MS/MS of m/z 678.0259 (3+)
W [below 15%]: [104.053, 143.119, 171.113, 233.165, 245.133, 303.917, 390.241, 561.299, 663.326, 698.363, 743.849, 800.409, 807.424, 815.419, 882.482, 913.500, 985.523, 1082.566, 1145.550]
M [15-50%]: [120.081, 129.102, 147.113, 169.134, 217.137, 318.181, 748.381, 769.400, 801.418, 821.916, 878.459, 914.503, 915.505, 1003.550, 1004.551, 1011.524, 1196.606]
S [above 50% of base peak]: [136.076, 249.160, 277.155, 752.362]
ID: LYLFGLENAELAHEWVK - confident
Chemical formula: C97H142N22O26; Calculated monoisotopic mass: 2031.0466 Da; Precursor error: +4.6 ppm; Share of listed intensity explained: 63%; Backbone bonds with an ion: 12 of 16; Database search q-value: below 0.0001; Protein's organism: Mus musculus; Order not shown by the fragments: L1-Y2, G5-L6, E14-V16
Fragment annotation:
249.160,a2
277.155,b2
136.076,imm(Y)
120.081,imm(F)
129.102,y1-H2O
748.381,y13^2+
821.916,y14^2+
147.113,y1
878.459,y15^2+
1011.524,y8
318.181,int(LFG)
769.400,y6
1196.606,y10
698.363,y5
882.482,y7
390.241,b3
1082.566,y9
663.326,y11^2+
171.113,int(GL)
143.119,int(GL-CO)
561.299,y4

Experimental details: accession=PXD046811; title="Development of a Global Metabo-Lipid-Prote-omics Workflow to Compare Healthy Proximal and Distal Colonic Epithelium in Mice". Species of origin: Mus musculus. Conditions of this sample: genotype: wild type; health: healthy. The digestion used trypsin. Which instrument and fragmentation? Q Exactive HF-X and HCD.